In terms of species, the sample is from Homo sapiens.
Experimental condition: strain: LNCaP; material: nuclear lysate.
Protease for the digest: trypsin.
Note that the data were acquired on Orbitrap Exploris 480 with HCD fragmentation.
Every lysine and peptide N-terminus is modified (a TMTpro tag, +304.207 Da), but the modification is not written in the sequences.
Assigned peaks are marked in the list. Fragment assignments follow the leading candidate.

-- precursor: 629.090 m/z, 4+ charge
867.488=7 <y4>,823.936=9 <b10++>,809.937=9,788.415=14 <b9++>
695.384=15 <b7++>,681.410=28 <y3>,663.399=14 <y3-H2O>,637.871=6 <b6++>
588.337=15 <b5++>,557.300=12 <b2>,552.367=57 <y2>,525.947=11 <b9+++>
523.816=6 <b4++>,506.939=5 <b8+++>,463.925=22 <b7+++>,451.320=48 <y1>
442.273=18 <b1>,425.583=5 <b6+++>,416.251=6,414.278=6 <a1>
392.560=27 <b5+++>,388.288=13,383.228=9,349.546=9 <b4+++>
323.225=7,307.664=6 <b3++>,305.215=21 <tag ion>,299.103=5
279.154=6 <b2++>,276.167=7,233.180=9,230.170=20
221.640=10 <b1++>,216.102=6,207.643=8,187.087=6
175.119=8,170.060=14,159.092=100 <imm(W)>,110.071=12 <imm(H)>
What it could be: {"HDGKEVDEGAWETK": "near certain, 99%"}
Elemental formula: C92[13C]21H176N22[15N]6O35 | Protein match: Protein LYRIC (MTDH, Q86UE4) | Location: 182-195 | Precursor neutral mass: 2512.331 Da | Order not shown by the fragments: none